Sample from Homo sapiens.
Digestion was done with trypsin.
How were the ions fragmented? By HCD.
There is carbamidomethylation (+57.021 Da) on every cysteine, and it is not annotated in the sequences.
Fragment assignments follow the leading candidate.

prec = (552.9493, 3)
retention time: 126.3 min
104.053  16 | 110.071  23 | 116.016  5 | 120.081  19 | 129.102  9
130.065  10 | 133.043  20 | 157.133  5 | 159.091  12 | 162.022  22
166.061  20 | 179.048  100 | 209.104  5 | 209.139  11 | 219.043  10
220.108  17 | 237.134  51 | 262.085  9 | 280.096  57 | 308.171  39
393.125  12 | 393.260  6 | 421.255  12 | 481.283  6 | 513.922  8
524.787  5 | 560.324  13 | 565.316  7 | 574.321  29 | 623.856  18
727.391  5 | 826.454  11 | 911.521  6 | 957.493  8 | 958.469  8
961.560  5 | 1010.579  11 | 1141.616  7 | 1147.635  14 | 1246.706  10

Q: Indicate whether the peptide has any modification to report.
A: No modification to report.

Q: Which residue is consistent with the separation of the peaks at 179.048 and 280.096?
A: A residue mass of 101.048, that of threonine (T), matches the observed gap of 101.048.

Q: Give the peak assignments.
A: 179.048 -> y1 +C, 280.096 -> y2 +T, 237.134 -> b2 +VH, 308.171 -> b3 +A, 421.255 -> b4 +I, 961.560 -> b9, 481.283 -> b9^2+, 1147.635 -> b10 +W, 574.321 -> b10^2+, 1246.706 -> b11 +V, 623.856 -> b11^2+, 262.085 -> y2-H2O, 393.125 -> y3-H2O, 565.316 -> b10-H2O^2+, 209.139 -> a2, 393.260 -> a4, 209.104 -> internal HA, 727.391 -> internal PLRSSW, 104.053 -> imm M, 110.071 -> imm H, 133.043 -> imm C(cam), 159.091 -> imm W

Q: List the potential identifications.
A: VHAIPLRSSWVMTC, 99%

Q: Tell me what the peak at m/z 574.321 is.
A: What appears at m/z 574.321 is b10^2+, namely the first 10 residues (VHAIPLRSSW), charge 2+.

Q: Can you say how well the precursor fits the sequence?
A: Theoretical m/z 552.9498; mass error -0.9 ppm.

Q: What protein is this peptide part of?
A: Guanine nucleotide-binding protein G(I)/G(S)/G(T) subunit beta-2 (GNB2, P62879), residues 90 to 103; the same sequence is also encoded elsewhere (other genes: 2).

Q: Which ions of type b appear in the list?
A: b2, b3, b4, b9, b10 and b11.